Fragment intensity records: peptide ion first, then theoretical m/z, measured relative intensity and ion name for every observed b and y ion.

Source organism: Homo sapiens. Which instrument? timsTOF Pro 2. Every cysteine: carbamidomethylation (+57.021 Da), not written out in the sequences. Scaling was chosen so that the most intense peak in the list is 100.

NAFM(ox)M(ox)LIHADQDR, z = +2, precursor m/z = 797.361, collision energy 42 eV
[
m/z=333.16 int=97 annotation=b3
m/z=418.20 int=46 annotation=y3
m/z=480.19 int=83 annotation=b4
m/z=533.23 int=54 annotation=y4
m/z=604.27 int=65 annotation=y5
m/z=627.23 int=47 annotation=b5
m/z=740.31 int=43 annotation=b6
m/z=741.33 int=100 annotation=y6
m/z=853.39 int=48 annotation=b7
m/z=854.41 int=62 annotation=y7
m/z=967.50 int=48 annotation=y8
m/z=990.45 int=42 annotation=b8
m/z=1114.53 int=78 annotation=y9
m/z=1419.60 int=74 annotation=b12
]

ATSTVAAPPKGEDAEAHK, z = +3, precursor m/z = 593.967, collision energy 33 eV
[
m/z=589.79 int=64 annotation=y11++
m/z=625.31 int=74 annotation=y12++
m/z=660.83 int=98 annotation=y13++
m/z=670.32 int=100 annotation=y6
m/z=856.38 int=40 annotation=y8
m/z=1081.53 int=47 annotation=y10
m/z=1178.58 int=39 annotation=y11
]

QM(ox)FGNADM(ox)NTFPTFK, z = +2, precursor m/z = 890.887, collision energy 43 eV
[
m/z=276.10 int=53 annotation=b2
m/z=294.18 int=44 annotation=y2
m/z=492.28 int=76 annotation=y4
m/z=594.23 int=77 annotation=b5
m/z=639.35 int=68 annotation=y5
m/z=665.27 int=30 annotation=b6
m/z=740.40 int=100 annotation=y6
m/z=780.30 int=39 annotation=b7
m/z=854.44 int=54 annotation=y7
m/z=1001.48 int=43 annotation=y8
m/z=1041.38 int=30 annotation=b9
m/z=1116.50 int=57 annotation=y9
m/z=1142.42 int=42 annotation=b10
m/z=1187.54 int=52 annotation=y10
m/z=1301.58 int=35 annotation=y11
m/z=1358.60 int=20 annotation=y12
]

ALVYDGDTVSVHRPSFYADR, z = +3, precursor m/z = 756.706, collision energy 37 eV
[
m/z=284.20 int=14 annotation=b3
m/z=447.26 int=41 annotation=b4
m/z=506.25 int=71 annotation=y8++
m/z=562.29 int=31 annotation=b5
m/z=619.31 int=17 annotation=b6
m/z=624.32 int=26 annotation=y10++
m/z=667.83 int=18 annotation=y11++
m/z=717.37 int=28 annotation=y12++
m/z=755.89 int=33 annotation=b14++
m/z=758.35 int=12 annotation=y6
m/z=767.89 int=28 annotation=y13++
m/z=825.41 int=91 annotation=y14++
m/z=835.38 int=14 annotation=b8
m/z=853.92 int=33 annotation=y15++
m/z=855.40 int=21 annotation=y7
m/z=911.43 int=48 annotation=y16++
m/z=992.96 int=100 annotation=y17++
m/z=1011.50 int=32 annotation=y8
m/z=1042.50 int=56 annotation=y18++
m/z=1047.50 int=55 annotation=b19++
m/z=1257.61 int=23 annotation=b12
]

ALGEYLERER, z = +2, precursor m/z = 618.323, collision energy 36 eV
[
m/z=304.16 int=37 annotation=y2
m/z=460.26 int=79 annotation=y3
m/z=534.26 int=100 annotation=b5
m/z=647.34 int=14 annotation=b6
m/z=702.39 int=69 annotation=y5
m/z=776.38 int=76 annotation=b7
m/z=994.50 int=12 annotation=y7
m/z=1051.52 int=54 annotation=y8
m/z=1061.53 int=86 annotation=b9
]

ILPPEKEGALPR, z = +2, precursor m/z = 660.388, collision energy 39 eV
[
m/z=227.18 int=50 annotation=b2
m/z=385.26 int=100 annotation=y3
m/z=456.29 int=38 annotation=y4
m/z=513.31 int=63 annotation=y5
m/z=642.36 int=71 annotation=y6
m/z=770.45 int=59 annotation=y7
m/z=807.46 int=43 annotation=b7
m/z=899.49 int=66 annotation=y8
m/z=996.55 int=53 annotation=y9
m/z=1093.60 int=94 annotation=y10
]

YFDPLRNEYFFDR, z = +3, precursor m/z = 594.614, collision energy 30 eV
[
m/z=290.15 int=38 annotation=y2
m/z=426.17 int=39 annotation=b3
m/z=584.28 int=28 annotation=y4
m/z=678.84 int=41 annotation=y10++
m/z=736.35 int=100 annotation=y11++
m/z=747.35 int=34 annotation=y5
m/z=792.40 int=31 annotation=b6
m/z=809.89 int=53 annotation=y12++
m/z=1035.49 int=33 annotation=b8
]